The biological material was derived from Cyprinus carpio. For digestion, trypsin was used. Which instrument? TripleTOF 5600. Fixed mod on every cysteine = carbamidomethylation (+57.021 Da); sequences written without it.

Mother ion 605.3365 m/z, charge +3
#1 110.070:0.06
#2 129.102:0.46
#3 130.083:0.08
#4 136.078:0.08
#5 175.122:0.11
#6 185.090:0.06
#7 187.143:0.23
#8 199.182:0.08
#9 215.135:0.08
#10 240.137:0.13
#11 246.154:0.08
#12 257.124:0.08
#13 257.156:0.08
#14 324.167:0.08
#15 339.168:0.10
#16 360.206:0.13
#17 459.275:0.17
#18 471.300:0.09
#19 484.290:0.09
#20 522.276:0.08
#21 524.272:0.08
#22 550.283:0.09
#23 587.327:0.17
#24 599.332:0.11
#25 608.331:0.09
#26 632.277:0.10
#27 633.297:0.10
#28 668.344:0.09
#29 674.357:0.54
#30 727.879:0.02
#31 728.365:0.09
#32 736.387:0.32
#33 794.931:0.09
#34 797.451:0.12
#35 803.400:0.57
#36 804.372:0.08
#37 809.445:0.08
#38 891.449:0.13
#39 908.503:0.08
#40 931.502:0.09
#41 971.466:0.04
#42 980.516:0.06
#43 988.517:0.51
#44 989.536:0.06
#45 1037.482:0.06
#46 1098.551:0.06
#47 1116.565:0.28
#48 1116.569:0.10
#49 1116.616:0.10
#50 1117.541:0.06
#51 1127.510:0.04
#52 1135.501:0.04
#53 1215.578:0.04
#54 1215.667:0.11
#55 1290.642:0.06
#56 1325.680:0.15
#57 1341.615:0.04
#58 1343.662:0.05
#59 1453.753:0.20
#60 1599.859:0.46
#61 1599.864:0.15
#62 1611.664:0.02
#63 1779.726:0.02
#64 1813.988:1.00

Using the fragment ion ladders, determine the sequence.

Since the precursor at m/z 605.3365 has charge 3+, its neutral mass is 1812.988 Da.

In the y series, reading runs from the C-terminus and begins at water plus a proton (19.018):
y1 175.122: +156.104 = R
y2 246.154: +71.032 = A
y3 360.206: +114.052 = N
y4 459.275: +99.069 = V
y5 587.327: +128.052 = Q
y6 674.357: +87.030 = S
y7 803.400: +129.043 = E
y8 931.502: +128.102 = K
y9 988.517: +57.015 = G
y10 1116.569: +128.052 = Q
y(n) 1599.859: +483.290 = a gap, left open
Delta mass, final y ion to intact peptide (MH+): 214.14 = tentatively L/I + T, order unknown

b ions in order from the N-terminus, measured from a proton (1.007):
b2 215.135: +214.128 = tentatively L/I + T, order unknown
b4 471.300: +256.165 = tentatively K + Q, order unknown

From b 471.300, y 1116.569 and the neutral mass: 227.13 = tentatively A + R, or L/I + N, or Q + V, order unknown

So far the sequence reads <gap 214.128><gap 256.165><gap 227.13>QGKESQVNAR, with masses in place of the unread parts.

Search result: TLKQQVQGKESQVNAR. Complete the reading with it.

- TL: calculated 214.132, observed 214.128
- KQ: calculated 256.154, observed 256.165
- QV: calculated 227.127, observed 227.13
Total: 1812.981 Da calculated, 1812.988 Da from the precursor.

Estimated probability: 99%
Fragment assignments: p (1813.988); y7 (803.400); y6 (674.357); y9 (988.517); y14 (1599.859); y13 2+ (736.387); a2 (187.143); y13-H2O (1453.753); y4 (459.275); y5 (587.327); y12-H2O (1325.680); y3 (360.206); p-H2O 3+ (599.332); y1 (175.122); y11 (1215.667); y10 (1116.569); b4 (471.300); int KQQV (484.290); y10-NH3 2+ (550.283); y11 2+ (608.331); y8 (931.502); b2 (215.135); y2 (246.154); int QQ (257.124); b7-NH3 (809.445); y10-H2O (1098.551); y13-NH3 2+ (727.879)